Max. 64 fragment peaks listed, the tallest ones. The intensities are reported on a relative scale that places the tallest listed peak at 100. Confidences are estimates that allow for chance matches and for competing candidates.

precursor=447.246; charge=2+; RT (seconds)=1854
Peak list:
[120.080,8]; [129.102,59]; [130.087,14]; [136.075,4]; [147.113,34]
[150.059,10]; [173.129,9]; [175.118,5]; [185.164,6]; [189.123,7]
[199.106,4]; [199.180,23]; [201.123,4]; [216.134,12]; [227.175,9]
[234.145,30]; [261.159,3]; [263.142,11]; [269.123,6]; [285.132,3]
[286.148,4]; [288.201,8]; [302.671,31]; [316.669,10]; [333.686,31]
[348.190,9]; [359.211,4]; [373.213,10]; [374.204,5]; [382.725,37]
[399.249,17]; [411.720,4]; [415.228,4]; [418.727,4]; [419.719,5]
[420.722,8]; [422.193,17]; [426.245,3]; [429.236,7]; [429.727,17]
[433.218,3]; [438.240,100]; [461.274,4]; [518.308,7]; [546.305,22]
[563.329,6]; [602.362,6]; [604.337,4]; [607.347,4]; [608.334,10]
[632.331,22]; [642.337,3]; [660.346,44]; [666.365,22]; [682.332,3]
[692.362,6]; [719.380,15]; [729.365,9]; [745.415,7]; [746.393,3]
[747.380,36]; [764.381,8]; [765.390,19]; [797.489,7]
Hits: {"ERFLNSK": "99%"}
Modified residues: none
Molecular formula: C39H64N12O12
Calculated mass: 892.4767 Da
Intensity explained: 54%
Bond coverage: 6 of 6
Measured neutral mass: 892.477 Da
Order not fixed by the main ion series: none
Marked peaks: imm. F = 120.080, y1-H2O = 129.102, y1-NH3 = 130.087, y1 = 147.113, y2-H2O = 216.134, y2 = 234.145, internal FL = 261.159, b2-NH3 = 269.123, b2 = 286.148, y3 = 348.190, y6²⁺ = 382.725, b3 = 433.218, precursor-H2O²⁺ = 438.240, y4 = 461.274, a4 = 518.308, b4 = 546.305, y5 = 608.334, b5-H2O = 642.337, b5 = 660.346, a6 = 719.380, b6-H2O = 729.365, b6 = 747.380

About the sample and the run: Sample details: run type: standard. Fragmentation was done with HCD. Sample: chemically synthesised peptides.